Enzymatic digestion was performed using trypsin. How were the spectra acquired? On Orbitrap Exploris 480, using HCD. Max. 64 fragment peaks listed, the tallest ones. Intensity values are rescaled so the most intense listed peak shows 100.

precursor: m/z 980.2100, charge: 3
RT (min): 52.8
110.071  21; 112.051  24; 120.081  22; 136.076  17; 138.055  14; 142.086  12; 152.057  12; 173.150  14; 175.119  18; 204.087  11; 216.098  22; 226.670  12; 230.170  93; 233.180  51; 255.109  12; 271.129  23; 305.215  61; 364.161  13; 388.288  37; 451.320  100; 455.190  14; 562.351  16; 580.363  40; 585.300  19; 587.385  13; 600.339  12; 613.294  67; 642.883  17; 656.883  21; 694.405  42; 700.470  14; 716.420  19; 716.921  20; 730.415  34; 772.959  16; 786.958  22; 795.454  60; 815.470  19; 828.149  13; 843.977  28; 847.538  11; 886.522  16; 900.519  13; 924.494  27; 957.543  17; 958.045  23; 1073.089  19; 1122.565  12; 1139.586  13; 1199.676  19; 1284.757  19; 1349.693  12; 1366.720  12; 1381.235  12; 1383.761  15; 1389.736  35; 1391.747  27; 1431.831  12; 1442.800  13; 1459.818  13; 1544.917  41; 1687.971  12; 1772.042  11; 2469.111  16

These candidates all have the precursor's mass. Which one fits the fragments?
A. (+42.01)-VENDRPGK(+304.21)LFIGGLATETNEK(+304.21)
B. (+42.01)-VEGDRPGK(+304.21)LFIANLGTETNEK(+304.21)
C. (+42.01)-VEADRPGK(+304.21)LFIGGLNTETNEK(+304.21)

C, (+42.01)-VEADRPGK(+304.21)LFIGGLNTETNEK(+304.21).

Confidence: 99%
Annotated peaks:
- imm F, 120.081
- b_1+, 142.086
- internal-NT, 216.098
- b_2+, 271.129
- tag ion, 305.215
- y_1+, 451.320
- y_2-H2O+, 562.351
- y_2+, 580.363
- a_5+, 585.300
- internal-PGK(+304.21), 587.385
- b_8++, 600.339
- b_5+, 613.294
- b_9++, 656.883
- y_3+, 694.405
- internal-PGK(+304.21)L, 700.470
- b_10++, 730.415
- b_11++, 786.958
- y_4+, 795.454
- b_12++, 815.470
- b_13++, 843.977
- internal-PGK(+304.21)LF, 847.538
- b_14++, 900.519
- y_5+, 924.494
- b_15++, 957.543
- b_15++ M+1, 958.045
- y_7-NH3+, 1122.565
- y_7+, 1139.586
- b_8+, 1199.676
- y_10-NH3+, 1349.693
- y_10+, 1366.720
- a_10+, 1431.831
- b_10-NH3+, 1442.800
- b_10+, 1459.818